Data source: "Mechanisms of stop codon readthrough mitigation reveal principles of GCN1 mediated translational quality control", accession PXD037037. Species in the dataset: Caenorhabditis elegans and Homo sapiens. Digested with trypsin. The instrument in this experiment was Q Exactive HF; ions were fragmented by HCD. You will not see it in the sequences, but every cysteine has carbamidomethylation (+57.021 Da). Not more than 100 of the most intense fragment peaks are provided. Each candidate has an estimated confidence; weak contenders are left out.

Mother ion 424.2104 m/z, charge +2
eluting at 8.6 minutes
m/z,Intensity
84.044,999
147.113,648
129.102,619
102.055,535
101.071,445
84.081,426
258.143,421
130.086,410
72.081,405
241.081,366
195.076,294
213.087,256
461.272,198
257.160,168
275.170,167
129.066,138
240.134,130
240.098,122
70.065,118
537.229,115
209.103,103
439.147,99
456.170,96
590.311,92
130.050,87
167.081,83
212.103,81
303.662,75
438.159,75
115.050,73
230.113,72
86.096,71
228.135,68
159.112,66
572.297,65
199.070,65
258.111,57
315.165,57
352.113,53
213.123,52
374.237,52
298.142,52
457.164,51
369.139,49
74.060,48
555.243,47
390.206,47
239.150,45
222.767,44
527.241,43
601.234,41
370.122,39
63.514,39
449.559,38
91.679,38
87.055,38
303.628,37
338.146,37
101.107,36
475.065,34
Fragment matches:
72.08: imm. V
84.04: imm. E-H2O
84.08: imm. K-NH3
101.07: a1+
101.11: imm. K
102.06: imm. E
129.10: y1-H2O+
130.09: y1-NH3+
147.11: y1+
228.14: internal-VQ
230.11: a2+
240.10: b2-H2O+
241.08: b2-NH3+
257.16: y2-H2O+
258.11: b2+
258.14: y2-NH3+
275.17: y2+
315.17: internal-SVQ
369.14: b3-H2O+
370.12: b3-NH3+
374.24: y3+
456.17: b4-H2O+
461.27: y4+
555.24: b5-H2O+
572.30: y5-H2O+
590.31: y5+
Leading candidate: QEESVQK
ID confidence: confident
Modifications: none | Cleavages seen: 5 of 6 | Observed mass: 846.406 Da